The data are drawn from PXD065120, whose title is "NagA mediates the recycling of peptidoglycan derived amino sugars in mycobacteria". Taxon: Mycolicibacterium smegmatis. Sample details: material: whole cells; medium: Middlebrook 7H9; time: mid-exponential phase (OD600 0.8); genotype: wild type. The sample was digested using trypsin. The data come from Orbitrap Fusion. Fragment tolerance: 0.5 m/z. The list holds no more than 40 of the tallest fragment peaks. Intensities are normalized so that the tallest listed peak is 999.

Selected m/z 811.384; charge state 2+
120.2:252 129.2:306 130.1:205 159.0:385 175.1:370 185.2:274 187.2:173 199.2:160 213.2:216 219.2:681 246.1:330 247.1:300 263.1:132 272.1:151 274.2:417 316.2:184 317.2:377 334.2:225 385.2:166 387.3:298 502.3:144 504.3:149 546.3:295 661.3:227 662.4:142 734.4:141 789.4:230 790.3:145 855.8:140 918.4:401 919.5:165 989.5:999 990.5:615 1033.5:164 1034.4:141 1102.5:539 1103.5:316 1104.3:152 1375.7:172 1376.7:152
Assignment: FVSWLAEQDNDAAR 99%
Chemical formula: C71H104N20O24
Calculated mass: 1620.7532 Da
Intensity explained: 62%
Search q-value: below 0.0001
Neutral mass: 1620.753 Da
Fragment assignments:
120.2 252 ?
129.2 306 ?
130.1 205 ?
159.0 385 immonium W
175.1 370 y1
185.2 274 ?
187.2 173 ?
199.2 160 ?
213.2 216 ?
219.2 681 a2
246.1 330 y2
247.1 300 ?
263.1 132 ?
272.1 151 ?
274.2 417 ?
316.2 184 b3-H2O
317.2 377 y3
334.2 225 b3
385.2 166 ?
387.3 298 ?
502.3 144 b4-H2O
504.3 149 ?
546.3 295 y5
661.3 227 y6
662.4 142 ?
734.4 141 ?
789.4 230 y7
790.3 145 y7 M+1
855.8 140 ?
918.4 401 y8
919.5 165 y8 M+1
989.5 999 y9
990.5 615 y9 M+1
1033.5 164 ?
1034.4 141 ?
1102.5 539 y10
1103.5 316 y10 M+1
1104.3 152 ?
1375.7 172 y12
1376.7 152 ?